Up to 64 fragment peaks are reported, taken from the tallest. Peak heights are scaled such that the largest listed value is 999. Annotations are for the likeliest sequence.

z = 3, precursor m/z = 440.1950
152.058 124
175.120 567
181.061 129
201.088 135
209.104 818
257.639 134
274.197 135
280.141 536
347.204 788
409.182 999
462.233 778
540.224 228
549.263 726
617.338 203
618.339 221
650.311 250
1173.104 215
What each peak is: 175.120 [y1], 201.088 [internal AE], 209.104 [b2], 280.141 [b3], 347.204 [y3], 409.182 [b4], 462.233 [y4], 540.224 [b5], 549.263 [y5], 650.311 [y6]
Best candidate: AHAEMETSDTAR (very strong)
Mods: none | Explained intensity: 83% | Bonds covered: 9 of 11 | Protein match: Uncharacterized protein (SPO0951, Q5LUV1) | Protein positions: 13-24 | Stretches of unproven order: A1-H2, T10-A11

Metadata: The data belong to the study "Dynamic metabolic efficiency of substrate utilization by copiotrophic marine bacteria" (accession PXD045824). The study's record names Alteromonas macleodii and Ruegeria pomeroyi DSS-3. The sample: strain: DSS-3; material: cells; medium: acetate. Digestion protease: trypsin. Spectra were acquired on Orbitrap Fusion.